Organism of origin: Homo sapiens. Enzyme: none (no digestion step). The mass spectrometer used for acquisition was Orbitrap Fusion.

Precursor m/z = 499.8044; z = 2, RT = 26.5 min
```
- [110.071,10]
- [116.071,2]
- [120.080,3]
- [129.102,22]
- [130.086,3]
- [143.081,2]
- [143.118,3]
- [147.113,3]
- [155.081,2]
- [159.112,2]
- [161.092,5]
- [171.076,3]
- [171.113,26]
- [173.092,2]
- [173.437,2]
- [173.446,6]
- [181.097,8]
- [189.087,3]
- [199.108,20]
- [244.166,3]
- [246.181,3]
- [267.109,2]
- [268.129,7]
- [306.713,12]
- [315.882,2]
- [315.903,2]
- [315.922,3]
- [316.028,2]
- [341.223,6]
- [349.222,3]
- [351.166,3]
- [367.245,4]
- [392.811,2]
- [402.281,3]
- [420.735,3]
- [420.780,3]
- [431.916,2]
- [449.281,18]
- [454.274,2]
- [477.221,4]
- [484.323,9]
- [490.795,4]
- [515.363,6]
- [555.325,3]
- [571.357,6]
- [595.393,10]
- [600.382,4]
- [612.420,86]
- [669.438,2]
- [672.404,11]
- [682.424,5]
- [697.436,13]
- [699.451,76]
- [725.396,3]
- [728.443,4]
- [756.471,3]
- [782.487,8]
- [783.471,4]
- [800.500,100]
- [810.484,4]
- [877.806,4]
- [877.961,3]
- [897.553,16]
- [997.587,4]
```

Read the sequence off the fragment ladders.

The precursor at m/z 499.8044 with charge 2+ has a neutral mass of 997.594 Da.

y ions: C-terminus first, starting mass water plus a proton (19.018):
y1 147.113: +128.095 = K
y2 246.181: +99.068 = V
y3 402.281: +156.100 = R
y4 515.363: +113.082 = L/I
y5 612.420: +97.057 = P
y6 699.451: +87.031 = S
y7 800.500: +101.049 = T
y8 897.553: +97.053 = P
The last y ion falls 101.05 short of MH+, which corresponds to T

Record: peptide TPTSPIRVK, matched; mass 997.592 Da, calculated. The ladders do not distinguish L from I.

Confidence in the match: very high
Assigned peaks: y1-H2O at 129.102, y1-NH3 at 130.086, y1 at 147.113, int(TS-CO) at 161.092, int(TS-H2O) at 171.076, a2 at 171.113, b2-H2O at 181.097, int(TS) at 189.087, b2 at 199.108, y2 at 246.181, y5 2+ at 306.713, y6-H2O 2+ at 341.223, int(PIR) at 367.245, y3 at 402.281, y8 2+ at 449.281, int(SPIR) at 454.274, prec-H2O 2+ at 490.795, y4 at 515.363, y5-NH3 at 595.393, y5 at 612.420, y6-NH3 at 682.424, y6 at 699.451, y7-H2O at 782.487, y7-NH3 at 783.471, y7 at 800.500, y8 at 897.553